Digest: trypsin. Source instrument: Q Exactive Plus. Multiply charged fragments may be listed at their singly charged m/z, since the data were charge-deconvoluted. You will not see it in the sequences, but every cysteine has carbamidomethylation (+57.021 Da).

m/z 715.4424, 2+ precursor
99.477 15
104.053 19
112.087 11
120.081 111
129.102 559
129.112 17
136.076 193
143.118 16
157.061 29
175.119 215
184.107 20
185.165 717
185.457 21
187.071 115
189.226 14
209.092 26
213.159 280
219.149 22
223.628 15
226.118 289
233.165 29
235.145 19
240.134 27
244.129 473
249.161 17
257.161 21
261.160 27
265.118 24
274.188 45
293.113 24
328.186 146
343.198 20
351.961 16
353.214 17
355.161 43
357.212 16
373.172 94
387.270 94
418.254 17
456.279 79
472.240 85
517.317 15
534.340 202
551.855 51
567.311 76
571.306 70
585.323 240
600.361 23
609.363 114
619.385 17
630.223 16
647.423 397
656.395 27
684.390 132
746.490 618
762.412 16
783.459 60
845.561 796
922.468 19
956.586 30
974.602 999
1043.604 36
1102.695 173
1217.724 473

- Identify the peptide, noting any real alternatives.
  LVDKEVVLFLVR
Probability correct: 99%

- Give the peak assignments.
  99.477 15 none
104.053 19 none
112.087 11 R-NH3 immonium
120.081 111 F immonium
129.102 559 none
129.112 17 R immonium
136.076 193 none
143.118 16 none
157.061 29 none
175.119 215 y1
184.107 20 none
185.165 717 a2
185.457 21 none
187.071 115 none
189.226 14 none
209.092 26 none
213.159 280 b2
219.149 22 none
223.628 15 none
226.118 289 none
233.165 29 internal LF-CO
235.145 19 none
240.134 27 none
244.129 473 internal DK
249.161 17 none
257.161 21 y2-NH3
261.160 27 internal LF
265.118 24 none
274.188 45 y2
293.113 24 none
328.186 146 b3
343.198 20 internal VDK
351.961 16 none
353.214 17 none
355.161 43 internal DKE-H2O
357.212 16 internal KEV
373.172 94 internal DKE
387.270 94 y3
418.254 17 none
456.279 79 b4
472.240 85 internal VDKE
517.317 15 y4-NH3
534.340 202 y4
551.855 51 y9 2+
567.311 76 b5-H2O
571.306 70 none
585.323 240 b5
600.361 23 y10-H2O 2+
609.363 114 y10 2+
619.385 17 b11-H2O 2+
630.223 16 none
647.423 397 y5
656.395 27 a6
684.390 132 b6
746.490 618 y6
762.412 16 none
783.459 60 b7
845.561 796 y7
922.468 19 none
956.586 30 y8-H2O
974.602 999 y8
1043.604 36 b9
1102.695 173 y9
1217.724 473 y10

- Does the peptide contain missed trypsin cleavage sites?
  The chain stayed uncut after K4, which makes 1.

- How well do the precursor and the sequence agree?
  The error is -0.1 ppm, given a calculated m/z of 715.4425.

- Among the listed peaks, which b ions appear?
  b2, b3, b4, b5, b6, b7 and b9.

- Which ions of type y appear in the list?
  y1, y2, y3, y4, y5, y6, y7, y8, y9 and y10.